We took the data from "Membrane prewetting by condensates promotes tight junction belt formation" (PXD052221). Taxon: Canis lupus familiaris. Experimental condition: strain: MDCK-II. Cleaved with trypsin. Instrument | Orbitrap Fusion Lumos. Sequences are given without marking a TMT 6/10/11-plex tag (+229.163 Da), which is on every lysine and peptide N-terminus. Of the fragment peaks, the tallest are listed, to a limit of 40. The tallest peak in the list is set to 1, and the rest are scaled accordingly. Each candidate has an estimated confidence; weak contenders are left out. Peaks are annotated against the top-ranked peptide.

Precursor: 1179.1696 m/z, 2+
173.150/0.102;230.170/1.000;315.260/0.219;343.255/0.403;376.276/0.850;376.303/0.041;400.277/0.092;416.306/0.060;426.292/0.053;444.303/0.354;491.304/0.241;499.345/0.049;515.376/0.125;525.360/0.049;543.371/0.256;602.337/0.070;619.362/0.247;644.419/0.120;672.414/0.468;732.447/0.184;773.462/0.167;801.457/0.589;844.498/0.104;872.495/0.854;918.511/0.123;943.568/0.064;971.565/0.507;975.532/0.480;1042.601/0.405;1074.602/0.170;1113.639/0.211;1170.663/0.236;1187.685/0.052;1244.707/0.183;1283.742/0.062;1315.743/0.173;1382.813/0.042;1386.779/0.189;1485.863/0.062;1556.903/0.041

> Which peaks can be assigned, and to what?
m/z 230.170: whole tag
m/z 872.495: b6
m/z 376.276: y1
m/z 801.457: b5
m/z 971.565: b7
m/z 975.532: y7
m/z 672.414: b4
m/z 1042.601: b8
m/z 343.255: b1
m/z 444.303: b2
m/z 543.371: b3
m/z 619.362: y3
m/z 491.304: y2
m/z 1170.663: b10
m/z 315.260: a1
m/z 1113.639: b9
m/z 1386.779: y12
m/z 732.447: y4
m/z 1244.707: y10
m/z 1315.743: y11
m/z 1074.602: y8
m/z 773.462: a5
m/z 515.376: a3
m/z 918.511: y6
m/z 644.419: a4
m/z 844.498: a6
m/z 602.337: y3-NH3
m/z 943.568: a7
m/z 1485.863: y13
m/z 1283.742: b11
m/z 416.306: a2
m/z 426.292: b2-H2O
m/z 1187.685: y9
m/z 525.360: b3-H2O
m/z 1382.813: b12

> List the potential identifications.
LTVEEAVAAGLVGGEIQDK 0.99

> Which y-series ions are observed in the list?
y1, y2, y3, y4, y6, y7, y8, y9, y10, y11, y12 and y13.

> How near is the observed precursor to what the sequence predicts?
The calculated m/z is 1179.1700, so the error is -0.4 ppm.

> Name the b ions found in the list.
b1, b2, b3, b4, b5, b6, b7, b8, b9, b10, b11 and b12.